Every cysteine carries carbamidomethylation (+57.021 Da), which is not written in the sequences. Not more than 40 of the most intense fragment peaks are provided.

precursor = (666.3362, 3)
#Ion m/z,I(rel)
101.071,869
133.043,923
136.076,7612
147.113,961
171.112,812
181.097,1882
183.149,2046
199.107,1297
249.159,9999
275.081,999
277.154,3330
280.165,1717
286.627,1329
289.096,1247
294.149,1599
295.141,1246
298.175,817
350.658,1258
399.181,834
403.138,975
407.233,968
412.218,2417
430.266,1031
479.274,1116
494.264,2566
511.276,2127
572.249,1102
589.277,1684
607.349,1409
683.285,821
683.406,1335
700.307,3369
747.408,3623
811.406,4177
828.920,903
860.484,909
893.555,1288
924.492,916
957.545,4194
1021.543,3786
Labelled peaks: 147.113 is y1 | 294.149 is y2 | 407.233 is y3 | 494.264 is y4 | 607.349 is y5 | 811.406 is y7 | 924.492 is y8 | 1021.543 is y9 | 511.276 is y9^2+ | 277.154 is b2 | 430.266 is y4-CH4SO | 747.408 is y7-CH4SO | 957.545 is y9-CH4SO | 479.274 is y9-CH4SO^2+ | 249.159 is a2 | 171.112 is internal LG | 181.097 is internal PT-H2O | 199.107 is internal PT | 275.081 is internal NC | 280.165 is internal PTV-H2O | 289.096 is internal CQ | 298.175 is internal PTV | 403.138 is internal NCQ | 412.218 is internal PTVN | 572.249 is internal PTVNC | 700.307 is internal PTVNCQ | 101.071 is immonium Q | 133.043 is immonium C(cam) | 136.076 is immonium Y
Best hit: IYPTVNCQPLGM(ox)ISLM(ox)K (confidence 99%)
Monoisotopic mass: 1995.9832 Da
Measured neutral mass: 1995.987 Da

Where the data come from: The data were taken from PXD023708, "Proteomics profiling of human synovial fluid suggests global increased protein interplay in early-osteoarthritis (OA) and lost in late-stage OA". Sample source (organism): Homo sapiens. Recorded for this sample: material: synovial fluid; clinical group: knee osteoarthritis. Cleaved with trypsin. MS2 spectra: HCD, acquired on Q Exactive HF-X.